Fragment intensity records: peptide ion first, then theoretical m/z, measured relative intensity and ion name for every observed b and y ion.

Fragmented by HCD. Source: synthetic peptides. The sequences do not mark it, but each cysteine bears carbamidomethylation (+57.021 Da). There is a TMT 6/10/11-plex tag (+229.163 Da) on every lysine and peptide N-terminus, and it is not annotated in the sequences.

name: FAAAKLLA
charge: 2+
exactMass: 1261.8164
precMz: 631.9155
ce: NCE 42
productMz: [203.139, 377.239, 448.276, 474.308, 519.313, 530.850, 587.392, 590.350, 673.481, 744.518, 815.555, 886.592, 947.608]
int: [20, 820, 710, 1000, 780, 600, 220, 590, 230, 200, 200, 250, 10]
ann: ["y2", "b1", "b2", "b5++", "b3", "b6++", "b7++", "b4", "y4", "y5", "y6", "y7", "b5"]

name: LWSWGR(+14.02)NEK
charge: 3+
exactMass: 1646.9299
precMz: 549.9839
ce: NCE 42
productMz: [343.254, 376.276, 395.243, 423.753, 505.318, 515.295, 516.793, 529.334, 560.309, 572.317, 616.366, 619.361, 636.838, 653.349, 802.445, 859.466, 1119.611]
int: [420, 290, 20, 30, 140, 1000, 30, 200, 70, 60, 230, 260, 20, 150, 50, 80, 20]
ann: ["b1", "y1", "y4++", "y5++", "y2", "b6++", "y6++", "b2", "y7++", "b7++", "b3", "y3", "b8++", "y8++", "b4", "b5", "y7"]

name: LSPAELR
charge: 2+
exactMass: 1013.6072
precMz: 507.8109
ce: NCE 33
productMz: [175.119, 288.203, 343.254, 430.286, 585.336, 598.376, 672.367, 727.419, 840.503]
int: [300, 1000, 170, 170, 80, 140, 150, 800, 110]
ann: ["y1", "y2", "b1", "b2", "y5", "b4", "y6", "b5", "b6"]